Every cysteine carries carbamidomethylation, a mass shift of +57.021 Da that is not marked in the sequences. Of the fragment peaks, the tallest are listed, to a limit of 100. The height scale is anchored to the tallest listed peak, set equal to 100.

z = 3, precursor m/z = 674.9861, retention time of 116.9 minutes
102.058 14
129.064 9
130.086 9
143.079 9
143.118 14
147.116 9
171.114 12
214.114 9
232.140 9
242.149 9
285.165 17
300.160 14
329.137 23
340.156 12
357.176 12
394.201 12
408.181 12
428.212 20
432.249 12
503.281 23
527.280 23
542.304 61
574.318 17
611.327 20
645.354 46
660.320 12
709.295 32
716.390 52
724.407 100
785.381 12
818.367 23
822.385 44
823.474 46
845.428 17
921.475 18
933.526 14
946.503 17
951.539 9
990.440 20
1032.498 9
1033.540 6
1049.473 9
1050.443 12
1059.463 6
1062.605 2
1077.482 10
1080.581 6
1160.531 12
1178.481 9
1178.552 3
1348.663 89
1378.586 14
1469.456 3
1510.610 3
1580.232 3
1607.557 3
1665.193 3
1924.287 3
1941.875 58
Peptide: IYHVM(ox)SNESTEAAAAVADK, 0.99
Modifications: oxidation on M5; Chemical formula: C85H135N23O32S; Monoisotopic mass: 2021.9364 Da; Error: +0.0 ppm; Measured neutral mass: 2021.936 Da; Residues whose order the peaks leave open: I1-M5, S6-E8, V16-K19
Peak annotations: 716.390 y_8, 645.354 y_7, 503.281 y_5, 990.440 b_8, 845.428 y_9, 574.318 y_6, 1378.586 b_12, 357.176 int(AVAD), 432.249 y_4, 660.320 b_5, 1077.482 b_9, 130.086 y_1-NH3, 242.149 int(AAV), 1049.473 a_9, 1059.463 b_9-H2O

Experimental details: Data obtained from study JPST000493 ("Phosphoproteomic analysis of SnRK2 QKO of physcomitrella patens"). Sample details: organism: Physcomitrella patens. The peptides result from digestion with trypsin. Instrument used: TripleTOF 5600.